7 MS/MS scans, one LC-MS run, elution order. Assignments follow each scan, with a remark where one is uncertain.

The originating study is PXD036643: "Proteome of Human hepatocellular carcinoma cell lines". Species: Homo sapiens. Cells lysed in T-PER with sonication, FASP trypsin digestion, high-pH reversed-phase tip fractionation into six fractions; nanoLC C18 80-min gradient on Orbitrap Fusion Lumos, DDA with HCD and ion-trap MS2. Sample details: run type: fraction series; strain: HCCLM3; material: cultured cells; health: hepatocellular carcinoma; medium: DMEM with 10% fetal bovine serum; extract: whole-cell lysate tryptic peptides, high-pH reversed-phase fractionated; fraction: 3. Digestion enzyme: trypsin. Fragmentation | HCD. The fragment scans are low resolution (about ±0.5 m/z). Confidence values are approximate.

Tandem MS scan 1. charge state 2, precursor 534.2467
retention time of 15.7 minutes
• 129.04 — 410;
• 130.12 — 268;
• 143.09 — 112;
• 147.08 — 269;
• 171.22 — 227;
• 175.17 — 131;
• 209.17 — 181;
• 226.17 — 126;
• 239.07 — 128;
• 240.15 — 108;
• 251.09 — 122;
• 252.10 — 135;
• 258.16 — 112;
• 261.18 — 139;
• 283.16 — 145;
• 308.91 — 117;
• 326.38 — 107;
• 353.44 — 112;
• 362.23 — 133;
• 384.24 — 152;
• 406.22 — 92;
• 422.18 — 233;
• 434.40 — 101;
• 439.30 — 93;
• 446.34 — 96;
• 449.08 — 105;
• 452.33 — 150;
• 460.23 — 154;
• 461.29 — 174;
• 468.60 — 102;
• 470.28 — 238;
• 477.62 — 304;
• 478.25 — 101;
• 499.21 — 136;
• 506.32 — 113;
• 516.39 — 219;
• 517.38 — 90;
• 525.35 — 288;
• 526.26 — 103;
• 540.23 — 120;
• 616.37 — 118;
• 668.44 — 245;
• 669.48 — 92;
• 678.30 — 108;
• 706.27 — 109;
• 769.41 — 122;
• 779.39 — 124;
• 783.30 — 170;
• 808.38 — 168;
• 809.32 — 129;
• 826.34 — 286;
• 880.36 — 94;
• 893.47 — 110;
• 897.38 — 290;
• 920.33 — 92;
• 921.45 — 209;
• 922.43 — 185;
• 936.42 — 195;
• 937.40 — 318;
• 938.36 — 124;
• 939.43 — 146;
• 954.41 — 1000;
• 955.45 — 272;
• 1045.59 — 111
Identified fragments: y(1) +K at 147.08; y(2) +N at 261.18; y(3) +T at 362.23; y(4) +H at 499.21; y(6) +D[Cation:Na]F at 783.30; y(7) +N at 897.38; y(8) +G at 954.41; y(8)^2 at 477.62; b(2) +LG at 171.22; b(4) +ND[Cation:Na] at 422.18; b(6) +FH at 706.27; b(8) +TN at 921.45; y(1)-H2O at 129.04; y(7)-NH3 at 880.36; y(8)-H2O at 936.42; y(8)-NH3 at 937.40; a(2) at 143.09; a(7) at 779.39; parent-H2O^2 at 525.35; y(8)-NH3 isotope at 938.36; y(8) isotope at 955.45
Call: LGNDFHTNK and a sodium ion in place of a proton (+21.982 Da), position not fixed by the fragments
Estimated probability: 90%
Taxon: Homo sapiens

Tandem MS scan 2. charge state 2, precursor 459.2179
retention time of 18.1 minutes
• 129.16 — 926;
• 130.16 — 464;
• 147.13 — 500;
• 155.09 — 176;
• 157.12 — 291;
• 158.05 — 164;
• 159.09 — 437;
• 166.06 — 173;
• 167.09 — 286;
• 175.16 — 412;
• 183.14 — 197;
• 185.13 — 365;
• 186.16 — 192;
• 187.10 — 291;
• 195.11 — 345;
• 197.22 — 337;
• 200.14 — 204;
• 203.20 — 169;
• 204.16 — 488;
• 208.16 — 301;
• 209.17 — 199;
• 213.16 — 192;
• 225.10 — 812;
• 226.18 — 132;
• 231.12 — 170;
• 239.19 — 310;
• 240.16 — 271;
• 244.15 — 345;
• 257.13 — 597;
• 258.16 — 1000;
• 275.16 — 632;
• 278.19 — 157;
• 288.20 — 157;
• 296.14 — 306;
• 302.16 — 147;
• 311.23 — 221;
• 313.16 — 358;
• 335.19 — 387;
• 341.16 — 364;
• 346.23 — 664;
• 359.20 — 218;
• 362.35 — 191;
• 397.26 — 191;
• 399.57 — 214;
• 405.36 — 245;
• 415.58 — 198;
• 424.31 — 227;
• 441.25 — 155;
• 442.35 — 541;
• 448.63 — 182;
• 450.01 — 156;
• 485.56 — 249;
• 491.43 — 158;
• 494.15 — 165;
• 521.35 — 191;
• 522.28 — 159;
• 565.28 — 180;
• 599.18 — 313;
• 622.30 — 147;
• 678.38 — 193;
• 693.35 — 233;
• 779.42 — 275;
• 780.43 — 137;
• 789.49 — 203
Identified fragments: y(1) +K at 147.13; y(2) +G at 204.16; y(3) +M at 335.19; y(4) +W at 521.35; y(5) +T at 622.30; y(6) +A at 693.35; b(2) +SH at 225.10; b(3) +A at 296.14; b(4) +T at 397.26; y(1)-H2O at 129.16; y(2)-NH3 at 187.10; b(3)-H2O at 278.19; b(5)-H2O at 565.28; a(2) at 197.22; imm(W) at 159.09
Call: SHATWMGK
Estimated probability: 99%
Mods: none
Elemental formula: C40H60N12O11S
Mass error: -1.4 ppm
Matched intensity: 29%
Taxon: Homo sapiens

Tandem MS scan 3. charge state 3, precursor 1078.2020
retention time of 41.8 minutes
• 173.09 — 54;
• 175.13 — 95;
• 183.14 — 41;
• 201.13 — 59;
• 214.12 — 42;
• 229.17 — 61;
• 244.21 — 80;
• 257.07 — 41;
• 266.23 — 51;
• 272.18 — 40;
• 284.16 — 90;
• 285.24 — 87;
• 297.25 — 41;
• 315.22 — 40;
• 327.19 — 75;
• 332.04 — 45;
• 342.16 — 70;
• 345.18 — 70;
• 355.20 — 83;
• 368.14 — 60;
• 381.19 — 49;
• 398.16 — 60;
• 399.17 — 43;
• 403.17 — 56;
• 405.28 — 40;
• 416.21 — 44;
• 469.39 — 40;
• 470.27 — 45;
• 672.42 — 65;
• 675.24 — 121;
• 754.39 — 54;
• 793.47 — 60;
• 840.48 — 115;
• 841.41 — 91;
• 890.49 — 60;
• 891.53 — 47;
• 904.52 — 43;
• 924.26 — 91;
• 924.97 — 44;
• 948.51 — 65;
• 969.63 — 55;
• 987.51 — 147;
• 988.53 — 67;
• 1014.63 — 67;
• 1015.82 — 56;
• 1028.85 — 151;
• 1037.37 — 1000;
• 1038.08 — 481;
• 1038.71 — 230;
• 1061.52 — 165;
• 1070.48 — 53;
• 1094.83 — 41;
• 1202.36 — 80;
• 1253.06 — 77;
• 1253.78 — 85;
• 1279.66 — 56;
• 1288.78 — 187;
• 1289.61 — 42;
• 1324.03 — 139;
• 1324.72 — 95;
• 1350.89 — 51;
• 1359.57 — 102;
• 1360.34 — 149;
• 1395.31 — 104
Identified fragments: y(1) +R at 175.13; y(6) at 672.42; y(8) +PA at 840.48; y(9) +E at 969.63; y(18)^2 at 1037.37; y(19)^2 +D at 1094.83; y(21)^2 +SQ at 1202.36; y(24)^2 +AAT at 1324.03; y(25)^2 +A at 1359.57; b(2) +VT at 201.13; b(2)-H2O at 183.14; b(3)-H2O at 284.16; b(4)-H2O at 355.20; a(2) at 173.09; y(16)^2 or b(19)-H2O^2 at 924.26
Call: VTTAAAAAATSQDPEQHLTELREPAPGTNQR picked at isotope +1
Estimated probability: 25%
Lower-ranked matches: VTTAAAAAATSQ[Deamidated]DPEQHLTELREPAPGTNQR, 20%; VTTAAAAAATSQDPEQ[Deamidated]HLTELREPAPGTNQR, 15%

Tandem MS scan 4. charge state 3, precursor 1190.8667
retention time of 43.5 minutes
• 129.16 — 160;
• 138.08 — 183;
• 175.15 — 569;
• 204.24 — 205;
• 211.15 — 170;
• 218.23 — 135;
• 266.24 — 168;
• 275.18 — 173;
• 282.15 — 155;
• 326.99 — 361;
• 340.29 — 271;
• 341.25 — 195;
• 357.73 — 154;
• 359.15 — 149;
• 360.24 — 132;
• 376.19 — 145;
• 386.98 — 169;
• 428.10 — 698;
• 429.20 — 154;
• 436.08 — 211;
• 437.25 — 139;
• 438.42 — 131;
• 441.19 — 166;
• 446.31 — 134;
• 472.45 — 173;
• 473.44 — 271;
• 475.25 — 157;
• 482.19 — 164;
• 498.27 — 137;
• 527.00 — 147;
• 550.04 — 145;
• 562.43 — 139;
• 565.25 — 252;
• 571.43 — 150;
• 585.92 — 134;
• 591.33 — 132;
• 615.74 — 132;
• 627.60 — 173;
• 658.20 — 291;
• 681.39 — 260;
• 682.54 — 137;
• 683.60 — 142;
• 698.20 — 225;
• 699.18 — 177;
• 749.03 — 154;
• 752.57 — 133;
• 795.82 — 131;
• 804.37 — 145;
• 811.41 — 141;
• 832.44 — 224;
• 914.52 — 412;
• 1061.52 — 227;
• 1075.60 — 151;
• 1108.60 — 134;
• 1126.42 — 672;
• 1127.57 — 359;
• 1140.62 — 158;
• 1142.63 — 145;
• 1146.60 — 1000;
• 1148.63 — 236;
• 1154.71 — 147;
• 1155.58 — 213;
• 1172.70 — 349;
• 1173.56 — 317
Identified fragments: y(2) +GK at 204.24; y(3) +A at 275.18; y(3)^2 at 138.08; y(4) +T at 376.19; y(5) +V at 475.25; y(6) +S at 562.43; y(11) at 1061.52; b(4) at 482.19; b(7) +TVE at 811.41; b(20)^2 at 1140.62; y(4)-NH3 at 359.15; b(3)-H2O at 326.99; b(5)-H2O at 565.25
Call: ESQHTVEPLGSSPC[Carbamidomethyl]C[Carbamidomethyl]HQMDVQTDSPSLSVTAGK picked at isotope +1
Estimated probability: 90%
Mods: carbamidomethylation on C14 and carbamidomethylation on C15
Elemental formula: C145H233N43O56S3
Matched intensity: 17%
Taxon: Homo sapiens

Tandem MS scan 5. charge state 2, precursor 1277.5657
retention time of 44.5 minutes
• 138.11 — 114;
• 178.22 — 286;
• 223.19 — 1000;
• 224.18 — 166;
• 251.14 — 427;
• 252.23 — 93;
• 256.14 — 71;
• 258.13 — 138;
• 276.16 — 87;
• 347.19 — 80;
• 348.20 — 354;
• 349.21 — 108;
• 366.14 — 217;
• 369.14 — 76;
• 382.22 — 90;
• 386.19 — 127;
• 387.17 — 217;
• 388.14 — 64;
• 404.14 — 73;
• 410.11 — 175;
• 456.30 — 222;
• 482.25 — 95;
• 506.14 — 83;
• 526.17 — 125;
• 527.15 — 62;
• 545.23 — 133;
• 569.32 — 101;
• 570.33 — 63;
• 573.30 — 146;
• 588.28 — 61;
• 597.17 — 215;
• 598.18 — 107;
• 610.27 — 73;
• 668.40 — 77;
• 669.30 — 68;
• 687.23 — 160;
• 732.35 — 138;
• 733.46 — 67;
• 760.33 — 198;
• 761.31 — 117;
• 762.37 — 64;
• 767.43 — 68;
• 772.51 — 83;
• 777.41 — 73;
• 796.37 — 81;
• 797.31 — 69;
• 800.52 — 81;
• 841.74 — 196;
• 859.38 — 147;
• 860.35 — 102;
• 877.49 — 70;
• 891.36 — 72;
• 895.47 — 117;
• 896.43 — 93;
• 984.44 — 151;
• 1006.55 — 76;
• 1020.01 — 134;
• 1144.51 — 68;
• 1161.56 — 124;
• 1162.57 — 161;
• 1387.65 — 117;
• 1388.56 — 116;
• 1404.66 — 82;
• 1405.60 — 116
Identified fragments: y(2) +EK at 276.16; y(3) +Q at 404.14; y(5) +AI at 588.28; y(7) +GE[Cation:Na] at 796.37; y(8) +V at 895.47; y(10) +HE at 1161.56; y(12) +NE at 1404.66; b(2) +HI at 251.14; b(3) +D at 366.14; b(4) +C[Carbamidomethyl] at 526.17; b(5) +A at 597.17; b(6) +Y at 760.33; b(7) +V at 859.38; y(2)-H2O at 258.13; y(3)-H2O at 386.19; y(3)-NH3 at 387.17; y(8)-H2O at 877.49; y(10)-NH3 at 1144.51; y(12)-NH3 at 1387.65; b(3)-H2O at 348.20; a(2) at 223.19; a(5) at 569.32; a(6) at 732.35; y(3)-NH3 isotope at 388.14; b(5) isotope at 598.18; b(6) isotope at 761.31; b(7) isotope at 860.35; y(12)-NH3 isotope at 1388.56
Call: HIDC[Carbamidomethyl]AYVYQNEHEVGEAIQEK and a sodium ion in place of a proton (+21.982 Da), position not fixed by the fragments
Estimated probability: 90%
Taxon: Homo sapiens

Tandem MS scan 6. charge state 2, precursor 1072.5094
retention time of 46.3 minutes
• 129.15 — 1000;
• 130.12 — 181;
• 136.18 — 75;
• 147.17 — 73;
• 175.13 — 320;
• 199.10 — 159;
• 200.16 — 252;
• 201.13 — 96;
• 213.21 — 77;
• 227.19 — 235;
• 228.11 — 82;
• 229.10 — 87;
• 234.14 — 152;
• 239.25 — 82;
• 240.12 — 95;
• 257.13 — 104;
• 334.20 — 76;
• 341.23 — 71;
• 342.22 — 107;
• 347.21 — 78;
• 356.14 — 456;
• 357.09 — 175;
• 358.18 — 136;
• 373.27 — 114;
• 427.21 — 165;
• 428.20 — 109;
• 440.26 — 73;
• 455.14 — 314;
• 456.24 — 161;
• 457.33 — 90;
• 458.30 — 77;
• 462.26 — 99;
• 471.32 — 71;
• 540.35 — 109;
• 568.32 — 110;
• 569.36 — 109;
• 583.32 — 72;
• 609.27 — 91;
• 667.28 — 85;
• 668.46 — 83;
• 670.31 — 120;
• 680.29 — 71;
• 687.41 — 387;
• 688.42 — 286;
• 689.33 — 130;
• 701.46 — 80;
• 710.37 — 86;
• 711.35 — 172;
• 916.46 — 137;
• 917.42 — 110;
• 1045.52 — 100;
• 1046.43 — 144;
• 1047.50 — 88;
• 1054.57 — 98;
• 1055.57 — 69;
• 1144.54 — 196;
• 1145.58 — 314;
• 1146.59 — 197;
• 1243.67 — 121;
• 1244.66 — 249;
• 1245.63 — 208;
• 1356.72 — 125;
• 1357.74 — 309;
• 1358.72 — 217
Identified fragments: y(1) +K at 147.17; y(2) +S at 234.14; y(3) +I at 347.21; y(4) +D at 462.26; y(5) +F at 609.27; y(6) +A at 680.29; y(12) at 1356.72; b(2) +KQ at 257.13; b(4) +TI at 471.32; b(6) +DN[Deamidated] at 701.46; b(8) +SQ at 916.46; y(1)-H2O at 129.15; b(2)-H2O at 239.25; b(2)-NH3 at 240.12; b(3)-NH3 at 341.23; b(5)-H2O at 568.32; a(2) at 229.10; imm(Y) at 136.18
Call: KQTIDN[Deamidated]SQGAYQEAFDISK
Estimated probability: 90%
Lower-ranked matches: KQTIDNSQ[Deamidated]GAYQEAFDISK, 5%
Mods: deamidation on N6
Elemental formula: C92H142N24O35
Mass error: -1.3 ppm
Matched intensity: 26%
Taxon: Homo sapiens

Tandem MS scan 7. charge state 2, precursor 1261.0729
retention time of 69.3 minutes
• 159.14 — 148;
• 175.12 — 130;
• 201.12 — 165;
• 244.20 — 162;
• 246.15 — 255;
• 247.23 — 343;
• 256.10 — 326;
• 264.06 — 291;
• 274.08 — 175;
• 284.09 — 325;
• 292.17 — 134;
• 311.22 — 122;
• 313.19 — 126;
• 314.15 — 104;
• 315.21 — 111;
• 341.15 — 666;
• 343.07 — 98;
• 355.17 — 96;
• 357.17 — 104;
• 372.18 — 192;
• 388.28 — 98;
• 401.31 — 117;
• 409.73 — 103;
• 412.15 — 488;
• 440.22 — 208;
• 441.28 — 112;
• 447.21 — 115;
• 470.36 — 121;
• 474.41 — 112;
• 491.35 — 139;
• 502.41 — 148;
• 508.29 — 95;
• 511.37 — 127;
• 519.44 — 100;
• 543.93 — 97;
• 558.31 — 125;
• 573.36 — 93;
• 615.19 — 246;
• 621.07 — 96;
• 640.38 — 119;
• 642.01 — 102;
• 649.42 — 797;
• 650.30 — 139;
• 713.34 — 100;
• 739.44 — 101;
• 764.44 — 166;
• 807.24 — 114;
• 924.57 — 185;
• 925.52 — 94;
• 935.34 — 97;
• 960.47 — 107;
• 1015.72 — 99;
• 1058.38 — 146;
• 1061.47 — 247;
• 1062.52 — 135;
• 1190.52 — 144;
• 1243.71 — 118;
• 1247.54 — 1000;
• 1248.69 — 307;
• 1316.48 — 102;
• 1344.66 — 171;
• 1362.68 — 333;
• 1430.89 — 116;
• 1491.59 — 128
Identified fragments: y(1) +R at 175.12; y(3) +IL at 401.31; y(4) +T at 502.41; y(5) +F at 649.42; y(6) +D at 764.44; y(7) +C[Carbamidomethyl] at 924.57; y(8) +H at 1061.47; y(9) +E at 1190.52; y(10) +G at 1247.54; y(11) +N[Deamidated] at 1362.68; y(12) +E at 1491.59; b(2) +QY at 292.17; y(11)-H2O at 1344.66; b(2)-H2O at 274.08; b(3)-NH3 at 372.18; b(4)-NH3 at 558.31; b(5)-NH3 at 615.19; b(6)-H2O at 713.34; a(2) at 264.06; imm(W) at 159.14; y(5) isotope at 650.30; y(7) isotope at 925.52; y(8) isotope at 1062.52; y(10) isotope at 1248.69
Call: QYPWGVAEVEN[Deamidated]GEHC[Carbamidomethyl]DFTILR
Estimated probability: 98%
Mods: deamidation on N11 and carbamidomethylation on C15
Elemental formula: C112H161N29O36S
Mass error: -2.7 ppm
Matched intensity: 47%
Taxon: Homo sapiens